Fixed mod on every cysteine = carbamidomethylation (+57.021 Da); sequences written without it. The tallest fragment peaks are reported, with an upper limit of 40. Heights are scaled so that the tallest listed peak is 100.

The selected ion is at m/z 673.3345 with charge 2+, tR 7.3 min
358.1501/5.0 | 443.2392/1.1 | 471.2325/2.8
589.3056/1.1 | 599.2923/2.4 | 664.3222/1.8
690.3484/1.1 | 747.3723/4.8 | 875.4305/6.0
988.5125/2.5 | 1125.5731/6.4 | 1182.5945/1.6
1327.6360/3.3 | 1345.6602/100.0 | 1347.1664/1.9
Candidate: YGHIQGTGAAAGSR
Posterior probability: 99%
PTMs: none
Formula: C56H88N20O19
Calculated monoisotopic mass: 1344.6535 Da
Explained intensity: 96%
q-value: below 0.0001
Precursor neutral mass: 1344.654 Da
Stretches of unproven order: G8-R14
Fragment ions: 589.3056 = y7, 690.3484 = y8 +T, 747.3723 = y9 +G, 875.4305 = y10 +Q, 988.5125 = y11 +I, 1125.5731 = y12 +H, 1182.5945 = y13 +G, 358.1501 = b3 +YGH, 471.2325 = b4 +I, 599.2923 = b5 +Q, 443.2392 = y5-H2O, 664.3222 = prec-H2O++, 1345.6602 = prec

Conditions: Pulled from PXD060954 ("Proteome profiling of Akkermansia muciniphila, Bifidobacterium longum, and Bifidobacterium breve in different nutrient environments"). Taxonomy: Akkermansia muciniphila ATCC BAA-835. Experimental condition: strain: ATCC BAA-835; treatment: monoculture; medium: BHI base medium; material: cell pellet; time: 24 h. The digestion used trypsin. Data acquired on timsTOF Pro.